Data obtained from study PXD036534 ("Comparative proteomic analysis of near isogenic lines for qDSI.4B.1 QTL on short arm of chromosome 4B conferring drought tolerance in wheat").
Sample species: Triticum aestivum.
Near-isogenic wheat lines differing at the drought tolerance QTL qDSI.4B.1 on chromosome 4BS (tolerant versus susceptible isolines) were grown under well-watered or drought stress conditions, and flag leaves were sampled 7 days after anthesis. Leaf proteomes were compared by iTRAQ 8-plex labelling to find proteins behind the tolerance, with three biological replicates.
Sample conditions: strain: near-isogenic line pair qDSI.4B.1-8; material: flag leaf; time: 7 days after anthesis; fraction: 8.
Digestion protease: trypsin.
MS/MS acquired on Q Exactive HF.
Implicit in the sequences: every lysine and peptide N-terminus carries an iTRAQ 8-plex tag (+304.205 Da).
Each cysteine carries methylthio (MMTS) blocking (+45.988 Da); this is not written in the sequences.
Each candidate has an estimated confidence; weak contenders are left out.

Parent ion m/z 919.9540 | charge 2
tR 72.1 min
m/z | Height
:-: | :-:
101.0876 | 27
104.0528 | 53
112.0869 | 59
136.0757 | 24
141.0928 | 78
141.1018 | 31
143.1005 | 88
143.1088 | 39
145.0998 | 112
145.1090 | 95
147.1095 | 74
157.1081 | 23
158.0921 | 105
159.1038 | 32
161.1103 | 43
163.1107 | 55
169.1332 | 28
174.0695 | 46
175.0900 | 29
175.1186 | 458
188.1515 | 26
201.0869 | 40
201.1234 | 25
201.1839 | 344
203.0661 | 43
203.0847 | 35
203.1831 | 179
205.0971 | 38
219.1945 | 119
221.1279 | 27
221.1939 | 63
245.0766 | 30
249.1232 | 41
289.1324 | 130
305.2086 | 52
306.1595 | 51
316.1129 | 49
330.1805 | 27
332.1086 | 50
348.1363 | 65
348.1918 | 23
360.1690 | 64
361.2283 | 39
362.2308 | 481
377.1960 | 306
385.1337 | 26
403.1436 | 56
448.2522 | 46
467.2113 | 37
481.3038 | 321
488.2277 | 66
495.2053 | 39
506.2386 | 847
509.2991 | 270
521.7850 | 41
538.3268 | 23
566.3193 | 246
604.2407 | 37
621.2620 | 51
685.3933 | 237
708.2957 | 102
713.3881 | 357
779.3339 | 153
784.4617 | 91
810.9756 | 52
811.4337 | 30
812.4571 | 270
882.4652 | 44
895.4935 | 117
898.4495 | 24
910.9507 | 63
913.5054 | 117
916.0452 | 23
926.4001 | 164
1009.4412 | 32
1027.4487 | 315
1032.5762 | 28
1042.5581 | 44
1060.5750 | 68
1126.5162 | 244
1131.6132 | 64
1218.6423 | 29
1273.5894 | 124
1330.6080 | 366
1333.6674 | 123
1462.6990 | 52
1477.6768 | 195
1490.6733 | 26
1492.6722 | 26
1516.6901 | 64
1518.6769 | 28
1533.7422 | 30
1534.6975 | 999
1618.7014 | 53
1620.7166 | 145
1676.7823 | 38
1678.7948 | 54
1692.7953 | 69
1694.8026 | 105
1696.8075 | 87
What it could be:
* GFGFVTFASDEAMR - 0.99
Mods: only the fixed ones | Molecular formula: C76[13C]7H123N20[15N]O24S | Theoretical neutral mass: 1837.8976 Da | Mass error: -2.2 ppm | Share of listed intensity explained: 67% | Cleavages seen: 13 of 13 | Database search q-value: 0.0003 | Observed mass: 1837.893 Da
Annotation: M immonium at 104.0528 | R-NH3 immonium at 112.0869 | y1-H2O+ at 157.1081 | y1-NH3+ at 158.0921 | internal-AM-CO at 175.0900 | y1+ at 175.1186 | internal-EA at 201.0869 | internal-VT at 201.1234 | internal-SD at 203.0661 | internal-AM at 203.0847 | internal-FG at 205.0971 | internal-TF-CO at 221.1279 | internal-DE at 245.0766 | internal-TF at 249.1232 | y2-NH3+ at 289.1324 | y2+ at 306.1595 | internal-DEA at 316.1129 | internal-FVT-H2O at 330.1805 | internal-SDE at 332.1086 | internal-FVT at 348.1918 | y3-NH3+ at 360.1690 | b1+ at 362.2308 | y3+ at 377.1960 | internal-ASDE at 403.1436 | a2+ at 481.3038 | y4-H2O+ at 488.2277 | y4+ at 506.2386 | b2+ at 509.2991 | a3+ at 538.3268 | b3+ at 566.3193 | y5-NH3+ at 604.2407 | y5+ at 621.2620 | a4+ at 685.3933 | y6+ at 708.2957 | b4+ at 713.3881 | y7+ at 779.3339 | a5+ at 784.4617 | b5+ at 812.4571 | b6-H2O+ at 895.4935 | p-H2O++ at 910.9507 | b6+ at 913.5054 | y8+ at 926.4001 | y9-H2O+ at 1009.4412 | y9+ at 1027.4487 | a7+ at 1032.5762 | b7-H2O+ at 1042.5581 | b7+ at 1060.5750 | y10+ at 1126.5162 | b8+ at 1131.6132 | b9+ at 1218.6423 | y11+ at 1273.5894 | y12+ at 1330.6080 | b10+ at 1333.6674 | b11+ at 1462.6990 | y13+ at 1477.6768 | b12+ at 1533.7422